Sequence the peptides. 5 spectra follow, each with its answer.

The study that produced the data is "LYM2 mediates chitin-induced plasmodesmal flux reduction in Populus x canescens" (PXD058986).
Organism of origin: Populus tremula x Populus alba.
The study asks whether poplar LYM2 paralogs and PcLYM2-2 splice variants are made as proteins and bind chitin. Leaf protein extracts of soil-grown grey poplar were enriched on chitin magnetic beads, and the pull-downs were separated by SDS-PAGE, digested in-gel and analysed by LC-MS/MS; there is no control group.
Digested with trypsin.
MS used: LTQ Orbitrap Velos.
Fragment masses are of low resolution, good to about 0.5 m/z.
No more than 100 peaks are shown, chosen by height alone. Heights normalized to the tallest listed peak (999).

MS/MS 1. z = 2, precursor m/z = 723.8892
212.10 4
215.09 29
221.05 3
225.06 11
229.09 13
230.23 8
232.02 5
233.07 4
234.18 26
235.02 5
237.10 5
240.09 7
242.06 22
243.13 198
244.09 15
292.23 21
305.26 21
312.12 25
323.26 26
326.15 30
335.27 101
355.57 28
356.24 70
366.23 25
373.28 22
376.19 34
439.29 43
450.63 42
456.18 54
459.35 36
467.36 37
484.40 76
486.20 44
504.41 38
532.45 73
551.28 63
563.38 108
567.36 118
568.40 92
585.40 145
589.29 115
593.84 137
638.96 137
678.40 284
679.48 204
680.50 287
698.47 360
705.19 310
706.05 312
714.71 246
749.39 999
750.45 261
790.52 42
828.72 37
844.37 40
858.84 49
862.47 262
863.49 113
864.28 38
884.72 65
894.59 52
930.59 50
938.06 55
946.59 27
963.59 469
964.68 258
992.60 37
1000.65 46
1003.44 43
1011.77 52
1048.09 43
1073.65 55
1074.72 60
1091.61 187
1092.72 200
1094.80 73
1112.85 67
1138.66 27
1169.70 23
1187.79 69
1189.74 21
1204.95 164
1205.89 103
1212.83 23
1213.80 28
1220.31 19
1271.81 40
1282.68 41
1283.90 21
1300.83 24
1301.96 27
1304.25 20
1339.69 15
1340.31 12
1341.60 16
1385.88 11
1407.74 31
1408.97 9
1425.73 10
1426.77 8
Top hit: LEIQTIADDITSK 0.99
Annotated peaks: y2 +SK = 234.18 | y3 +T = 335.27 | y5 +DI = 563.38 | y6 +D = 678.40 | y7 +A = 749.39 | y8 +I = 862.47 | y9 +T = 963.59 | y10 +Q = 1091.61 | b2 +LE = 243.13 | b3 +I = 356.24 | b4 +Q = 484.40 | b5 +T = 585.40 | b6 +I = 698.47 | b11 = 1213.80 | b12 +S = 1300.83 | y9-NH3 = 946.59 | y10-H2O = 1073.65 | y11-H2O(2+) = 593.84 | b4-NH3 = 467.36 | b5-H2O = 567.36 | b6-H2O = 680.50 | b12-H2O = 1282.68 | precursor-H2O(2+) = 714.71 | y7 isotope = 750.45 | y8 isotope = 863.49 | y9 isotope = 964.68

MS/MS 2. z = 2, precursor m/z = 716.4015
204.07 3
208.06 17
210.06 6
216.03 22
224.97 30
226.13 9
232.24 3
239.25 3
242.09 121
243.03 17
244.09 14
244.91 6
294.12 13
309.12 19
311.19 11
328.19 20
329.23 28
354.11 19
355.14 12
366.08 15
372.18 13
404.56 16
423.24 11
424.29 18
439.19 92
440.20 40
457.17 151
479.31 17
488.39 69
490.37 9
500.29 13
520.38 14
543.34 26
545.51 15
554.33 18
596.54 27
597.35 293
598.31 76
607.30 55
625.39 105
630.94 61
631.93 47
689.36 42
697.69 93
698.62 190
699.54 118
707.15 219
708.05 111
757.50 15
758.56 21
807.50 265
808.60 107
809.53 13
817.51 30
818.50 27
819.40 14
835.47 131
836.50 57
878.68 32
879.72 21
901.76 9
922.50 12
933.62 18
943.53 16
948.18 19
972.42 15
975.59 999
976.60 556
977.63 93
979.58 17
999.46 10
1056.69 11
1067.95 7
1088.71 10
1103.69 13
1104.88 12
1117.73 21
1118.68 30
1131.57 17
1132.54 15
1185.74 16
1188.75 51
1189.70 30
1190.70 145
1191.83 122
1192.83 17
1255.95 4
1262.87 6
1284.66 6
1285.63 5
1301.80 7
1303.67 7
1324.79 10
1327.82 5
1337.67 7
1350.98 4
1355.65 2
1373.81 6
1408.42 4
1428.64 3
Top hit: LQSQPAPLPGQAPK 0.99
Annotated peaks: y6 = 597.35 | y8 +PL = 807.50 | y9 +A = 878.68 | y10 +P = 975.59 | y10(2+) = 488.39 | y12 +SQ = 1190.70 | b2 +LQ = 242.09 | b3 +S = 329.23 | b4 +Q = 457.17 | b6 +PA = 625.39 | b8 +PL = 835.47 | b11 +PGQ = 1117.73 | b12 +A = 1188.75 | b4-H2O = 439.19 | b6-H2O = 607.30 | b8-H2O = 817.51 | precursor-H2O(2+) = 707.15 | y6 isotope = 598.31 | y8 isotope = 808.60 | b8 isotope = 836.50 | y9 isotope = 879.72 | y10 isotope = 976.60 | b12 isotope = 1189.70 | y12 isotope = 1191.83

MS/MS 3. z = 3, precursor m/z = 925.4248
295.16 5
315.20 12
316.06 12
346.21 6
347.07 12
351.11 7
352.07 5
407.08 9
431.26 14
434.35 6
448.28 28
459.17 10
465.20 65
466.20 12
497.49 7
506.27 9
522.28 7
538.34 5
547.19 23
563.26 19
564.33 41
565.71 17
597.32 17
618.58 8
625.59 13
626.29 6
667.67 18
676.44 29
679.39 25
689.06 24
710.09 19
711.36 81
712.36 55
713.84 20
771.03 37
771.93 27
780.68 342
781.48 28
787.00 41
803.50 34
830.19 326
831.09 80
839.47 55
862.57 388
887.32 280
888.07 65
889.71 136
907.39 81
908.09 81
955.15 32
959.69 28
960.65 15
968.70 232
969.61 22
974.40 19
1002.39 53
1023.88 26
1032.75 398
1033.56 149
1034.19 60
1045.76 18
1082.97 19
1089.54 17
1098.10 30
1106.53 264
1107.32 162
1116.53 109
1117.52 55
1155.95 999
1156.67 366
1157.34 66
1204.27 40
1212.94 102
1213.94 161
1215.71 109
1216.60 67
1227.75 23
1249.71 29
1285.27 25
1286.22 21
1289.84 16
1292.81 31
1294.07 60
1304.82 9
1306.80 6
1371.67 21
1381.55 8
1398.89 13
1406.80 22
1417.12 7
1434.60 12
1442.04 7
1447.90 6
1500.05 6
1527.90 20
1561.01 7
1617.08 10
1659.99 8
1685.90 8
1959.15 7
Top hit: (pyro)-QIDTDGRGNAQGHLIVNYQFVNC(cam)GD 0.90
Annotated peaks: y4 = 465.20 | y5 +V = 564.33 | y6 +F = 711.36 | y7 +Q = 839.47 | y8 +Y = 1002.39 | y9 +N = 1116.53 | y10 +V = 1215.71 | b15(2+) = 780.68 | b16(2+) +V = 830.19 | b17(2+) +N = 887.32 | b18(2+) +Y = 968.70 | b19(2+) +Q = 1032.75 | b20(2+) +F = 1106.53 | b21(2+) +V = 1155.95 | b22(2+) +N = 1212.94 | b23(2+) +C(cam) = 1292.81 | y4-NH3 = 448.28 | y5-NH3 = 547.19 | b18-H2O(2+) = 959.69 | y4 isotope = 466.20 | y9 isotope = 1117.52 | y10 isotope = 1216.60

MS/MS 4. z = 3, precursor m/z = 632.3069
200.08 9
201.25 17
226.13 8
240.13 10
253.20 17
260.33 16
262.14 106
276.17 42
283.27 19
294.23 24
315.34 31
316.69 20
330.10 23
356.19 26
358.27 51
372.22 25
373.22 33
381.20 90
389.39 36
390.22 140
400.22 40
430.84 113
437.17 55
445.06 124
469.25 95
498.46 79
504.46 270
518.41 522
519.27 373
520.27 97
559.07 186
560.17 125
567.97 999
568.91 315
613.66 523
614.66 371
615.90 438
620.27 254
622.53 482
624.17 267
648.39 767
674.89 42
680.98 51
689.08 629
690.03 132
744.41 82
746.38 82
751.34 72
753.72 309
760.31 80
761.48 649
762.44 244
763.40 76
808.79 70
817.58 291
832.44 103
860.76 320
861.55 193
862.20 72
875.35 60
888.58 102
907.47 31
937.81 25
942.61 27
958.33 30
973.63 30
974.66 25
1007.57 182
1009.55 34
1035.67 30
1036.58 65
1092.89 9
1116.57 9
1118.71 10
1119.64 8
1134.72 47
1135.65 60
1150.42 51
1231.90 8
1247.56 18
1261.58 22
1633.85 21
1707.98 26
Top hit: RAQEQFQM(ox)VLEEQSR 0.99
Annotated peaks: y2 +SR = 262.14 | y3 +Q = 390.22 | y5 +EE = 648.39 | y6 +L = 761.48 | y7(2+) +V = 430.84 | y8 +M(ox) = 1007.57 | y8(2+) = 504.46 | y9 +Q = 1135.65 | b3 +RAQ = 356.19 | b5 +EQ = 613.66 | b6 +F = 760.31 | b7 +Q = 888.58 | b7(2+) = 445.06 | b8 +M(ox) = 1035.67 | b8(2+) = 518.41 | b9 +V = 1134.72 | b9(2+) = 567.97 | b10(2+) +L = 624.17 | b11(2+) +E = 689.08 | b12(2+) +E = 753.72 | b13 +Q = 1633.85 | b13(2+) = 817.58 | y3-NH3 = 373.22 | b9-H2O(2+) = 559.07 | y6-NH3 or b12-H2O(2+) = 744.41 | y7 or b14(2+) = 860.76 | y6 isotope = 762.44

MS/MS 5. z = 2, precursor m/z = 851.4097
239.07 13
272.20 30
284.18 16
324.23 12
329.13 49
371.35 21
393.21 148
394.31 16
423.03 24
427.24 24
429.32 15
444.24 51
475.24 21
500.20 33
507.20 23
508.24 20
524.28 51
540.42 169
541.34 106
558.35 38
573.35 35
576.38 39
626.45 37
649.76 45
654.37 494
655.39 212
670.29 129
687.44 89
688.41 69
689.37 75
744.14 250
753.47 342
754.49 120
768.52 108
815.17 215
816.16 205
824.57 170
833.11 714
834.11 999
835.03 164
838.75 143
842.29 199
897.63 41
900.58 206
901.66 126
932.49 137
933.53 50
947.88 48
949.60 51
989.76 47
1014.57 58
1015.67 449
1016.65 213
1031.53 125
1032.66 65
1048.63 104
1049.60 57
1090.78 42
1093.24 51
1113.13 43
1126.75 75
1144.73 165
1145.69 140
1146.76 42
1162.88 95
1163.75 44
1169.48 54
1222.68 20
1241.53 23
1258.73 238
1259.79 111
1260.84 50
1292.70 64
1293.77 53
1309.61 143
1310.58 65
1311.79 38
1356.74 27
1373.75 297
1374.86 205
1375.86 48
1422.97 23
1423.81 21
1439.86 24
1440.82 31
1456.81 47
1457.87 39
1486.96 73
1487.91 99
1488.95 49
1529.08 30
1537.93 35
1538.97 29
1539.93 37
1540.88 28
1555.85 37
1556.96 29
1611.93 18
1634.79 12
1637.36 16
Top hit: TNLDNEDFVNFFVK 0.99
Annotated peaks: y3 +FVK = 393.21 | y4 +F = 540.42 | y5 +N = 654.37 | y6 +V = 753.47 | y7 +F = 900.58 | y8 +D = 1015.67 | y9 +E = 1144.73 | y10 +N = 1258.73 | y11 +D = 1373.75 | y12(2+) +L = 744.14 | b3 +TNL = 329.13 | b4 +D = 444.24 | b5 +N = 558.35 | b8 +EDF = 949.60 | b9 +V = 1048.63 | b11 +NF = 1309.61 | b12 +F = 1456.81 | b13 +V = 1555.85 | y11-NH3 = 1356.74 | b4-NH3 = 427.24 | b6-NH3 = 670.29 | b8-NH3 = 932.49 | b9-NH3 = 1031.53 | b11-NH3 = 1292.70 | b6 or y11(2+) = 687.44 | precursor-H2O(2+) = 842.29 | y3 isotope = 394.31 | y5 isotope = 655.39 | y6 isotope = 754.49 | y7 isotope = 901.66 | b8-NH3 isotope = 933.53 | y8 isotope = 1016.65 | b9-NH3 isotope = 1032.66 | b9 isotope = 1049.60 | y9 isotope = 1145.69 | y10 isotope = 1259.79 | b11-NH3 isotope = 1293.77 | b11 isotope = 1310.58 | y11 isotope = 1374.86 | b12 isotope = 1457.87 | b13 isotope = 1556.96